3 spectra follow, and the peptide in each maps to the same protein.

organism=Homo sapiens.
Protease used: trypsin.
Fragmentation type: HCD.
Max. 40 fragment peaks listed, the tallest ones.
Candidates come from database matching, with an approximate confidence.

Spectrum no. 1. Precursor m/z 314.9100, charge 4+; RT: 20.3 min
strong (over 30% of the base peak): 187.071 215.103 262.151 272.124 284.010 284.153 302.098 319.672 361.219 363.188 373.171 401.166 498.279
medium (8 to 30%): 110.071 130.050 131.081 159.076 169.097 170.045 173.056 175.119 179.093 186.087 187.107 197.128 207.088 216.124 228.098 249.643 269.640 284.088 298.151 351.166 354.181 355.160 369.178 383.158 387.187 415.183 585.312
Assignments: 175.119 = y1 | 262.151 = y2 | 361.219 = y3 | 498.279 = y4 | 249.643 = y4++ | 585.312 = y5 | 215.103 = b2 | 272.124 = b3 | 401.166 = b4 | 284.153 = y5-H2O++ | 319.672 = y6-H2O++ | 363.188 = y7-H2O++ | 383.158 = b4-H2O | 187.107 = a2 | 373.171 = a4 | 131.081 = int. SA-CO | 159.076 = int. SA | 173.056 = int. DG | 187.071 = int. GE | 284.088 = int. DGE-H2O | 302.098 = int. DGE | 387.187 = int. GEIS | 415.183 = int. DGEI | 110.071 = immonium H
Peptide: VDGEISASHVSR
Confidence: 0.99

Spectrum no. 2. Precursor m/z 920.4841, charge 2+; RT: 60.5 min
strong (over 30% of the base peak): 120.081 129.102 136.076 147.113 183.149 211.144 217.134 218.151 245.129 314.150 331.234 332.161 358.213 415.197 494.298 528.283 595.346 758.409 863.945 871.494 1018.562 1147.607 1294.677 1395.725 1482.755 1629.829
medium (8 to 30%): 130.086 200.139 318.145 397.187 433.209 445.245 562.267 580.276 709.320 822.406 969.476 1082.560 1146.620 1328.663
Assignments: 147.113 = y1 | 218.151 = y2 | 331.234 = y3 | 494.298 = y4 | 595.346 = y5 | 758.409 = y6 | 871.494 = y7 | 1018.562 = y8 | 1147.607 = y9 | 1294.677 = y10 | 1395.725 = y11 | 1482.755 = y12 | 1629.829 = y13 | 863.945 = y14++ | 211.144 = b2 | 358.213 = b3 | 445.245 = b4 | 822.406 = b7 | 969.476 = b8 | 1082.560 = b9 | 129.102 = y1-H2O | 130.086 = y1-NH3 | 200.139 = y2-H2O | 528.283 = b5-H2O | 1328.663 = b11-H2O | 183.149 = a2 | 217.134 = int. PF-CO | 245.129 = int. PF | 314.150 = int. PFS-H2O | 332.161 = int. PFS | 433.209 = int. PFST | 580.276 = int. PFSTF | 709.320 = int. PFSTFQ[Deamidated] | 120.081 = immonium F | 136.076 = immonium Y
Peptide: IPFSTFQ[Deamidated]FLYTYIAK
Confidence: 0.99

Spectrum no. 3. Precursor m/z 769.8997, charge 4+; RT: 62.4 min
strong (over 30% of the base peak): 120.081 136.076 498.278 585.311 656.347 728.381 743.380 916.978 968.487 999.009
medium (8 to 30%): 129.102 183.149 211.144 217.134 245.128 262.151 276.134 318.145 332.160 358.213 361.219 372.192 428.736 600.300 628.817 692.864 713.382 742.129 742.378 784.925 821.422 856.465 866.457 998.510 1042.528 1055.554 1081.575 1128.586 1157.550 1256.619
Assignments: 262.151 = y2 | 361.219 = y3 | 498.278 = y4 | 585.311 = y5 | 656.347 = y6 | 743.380 = y7 | 372.192 = y7++ | 856.465 = y8 | 428.736 = y8++ | 1042.528 = y10 | 1157.550 = y11 | 1256.619 = y12 | 628.817 = y12++ | 692.864 = y13++ | 728.381 = y14++ | 784.925 = y15++ | 866.457 = y16++ | 916.978 = y17++ | 998.510 = y18++ | 1128.586 = y20++ | 211.144 = b2 | 358.213 = b3 | 821.422 = b7 | 968.487 = b8 | 1081.575 = b9 | 183.149 = a2 | 217.134 = int. PF-CO | 245.128 = int. PF | 276.134 = int. FQ | 332.160 = int. PFS | 120.081 = immonium F | 136.076 = immonium Y | 999.009 = y18++ M+1
Peptide: IPFSTFQFLYTYIAKVDGEISASHVSR
Confidence: 0.98

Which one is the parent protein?
Ropporin-1A (ROPN1, Q9HAT0).

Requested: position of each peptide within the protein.
IPFSTFQFLYTYIAK (156-170), IPFSTFQFLYTYIAKVDGEISASHVSR (156-182), VDGEISASHVSR (171-182).

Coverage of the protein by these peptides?
27 of 212 residues covered (13%).